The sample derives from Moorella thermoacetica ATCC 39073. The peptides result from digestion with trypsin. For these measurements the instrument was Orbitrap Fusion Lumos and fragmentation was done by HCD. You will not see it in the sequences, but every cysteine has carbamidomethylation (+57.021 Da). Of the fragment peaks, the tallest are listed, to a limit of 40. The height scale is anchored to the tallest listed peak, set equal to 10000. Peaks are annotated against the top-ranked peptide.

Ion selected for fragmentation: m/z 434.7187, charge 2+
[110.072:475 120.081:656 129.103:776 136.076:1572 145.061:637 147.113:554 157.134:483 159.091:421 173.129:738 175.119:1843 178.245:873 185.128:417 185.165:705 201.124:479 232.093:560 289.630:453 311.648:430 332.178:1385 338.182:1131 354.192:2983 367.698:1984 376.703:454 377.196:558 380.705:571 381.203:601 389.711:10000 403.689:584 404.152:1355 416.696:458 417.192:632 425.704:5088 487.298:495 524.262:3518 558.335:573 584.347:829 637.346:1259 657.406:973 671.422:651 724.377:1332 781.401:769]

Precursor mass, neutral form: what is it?
That works out to 867.423 Da: (m/z − 1.00728) × 2.

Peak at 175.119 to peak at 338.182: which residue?
The residue mass of tyrosine (Y) is 163.063, which matches the gap of 163.063.

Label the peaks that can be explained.
175.119,y1
338.182,y2
524.262,y3
637.346,y4
724.377,y5
781.401,y6
145.061,b2
232.093,b3
136.076,immonium Y
159.091,immonium W

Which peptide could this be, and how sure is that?
* SGSLWYR (0.99)

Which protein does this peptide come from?
Plasmid segregation actin-type ATPase ParM (Moth_0345, Q2RLL0), residues 260 to 266 (shared; other genes: 1).

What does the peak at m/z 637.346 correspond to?
m/z 637.346 is due to y4, that is, the last 4 residues (LWYR), charge 1+.

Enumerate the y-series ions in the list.
y1, y2, y3, y4, y5 and y6.

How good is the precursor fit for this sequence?
The computed m/z is 434.7192; the error is therefore -1.2 ppm.